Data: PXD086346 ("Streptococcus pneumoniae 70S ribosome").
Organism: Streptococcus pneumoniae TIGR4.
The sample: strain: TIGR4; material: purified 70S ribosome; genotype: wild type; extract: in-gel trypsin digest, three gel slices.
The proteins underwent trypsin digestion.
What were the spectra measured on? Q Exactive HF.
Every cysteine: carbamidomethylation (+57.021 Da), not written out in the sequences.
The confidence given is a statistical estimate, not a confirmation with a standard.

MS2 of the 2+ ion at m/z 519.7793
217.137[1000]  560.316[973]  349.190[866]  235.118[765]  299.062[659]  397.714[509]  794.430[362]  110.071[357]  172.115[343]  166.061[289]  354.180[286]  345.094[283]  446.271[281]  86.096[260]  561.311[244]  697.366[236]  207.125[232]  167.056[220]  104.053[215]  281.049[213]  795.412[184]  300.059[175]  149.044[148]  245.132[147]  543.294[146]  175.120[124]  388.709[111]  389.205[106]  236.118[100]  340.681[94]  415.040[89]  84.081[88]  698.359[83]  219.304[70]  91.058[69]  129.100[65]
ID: MLPHNTLGR
Certainty: confident, 99%
Formula: C44H75N15O12S
Calculated monoisotopic mass: 1037.5440 Da
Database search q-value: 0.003
Protein: Large ribosomal subunit protein uL13 (rplM, A0A0H2UNF0)
Location: 110-118
Precursor neutral mass: 1037.544 Da
Specificity: one end was not made by the enzyme
Peak assignments:
217.137[1000] [a2]  560.316[973] [y5]  349.190[866] [y6(2+)]  235.118[765] [int. PH]  299.062[659] [n/a]  397.714[509] [y7(2+)]  794.430[362] [y7]  110.071[357] [immonium H]  172.115[343] [n/a]  166.061[289] [n/a]  354.180[286] [n/a]  345.094[283] [n/a]  446.271[281] [y4]  86.096[260] [immonium L/I]  561.311[244] [n/a]  697.366[236] [y6]  207.125[232] [int. PH-CO]  167.056[220] [n/a]  104.053[215] [immonium M]  281.049[213] [n/a]  795.412[184] [n/a]  300.059[175] [n/a]  149.044[148] [n/a]  245.132[147] [b2]  543.294[146] [y5-NH3]  175.120[124] [y1]  388.709[111] [y7-H2O(2+)]  389.205[106] [y7-NH3(2+)]  236.118[100] [n/a]  340.681[94] [y6-NH3(2+)]  415.040[89] [n/a]  84.081[88] [n/a]  698.359[83] [n/a]  219.304[70] [n/a]  91.058[69] [n/a]  129.100[65] [n/a]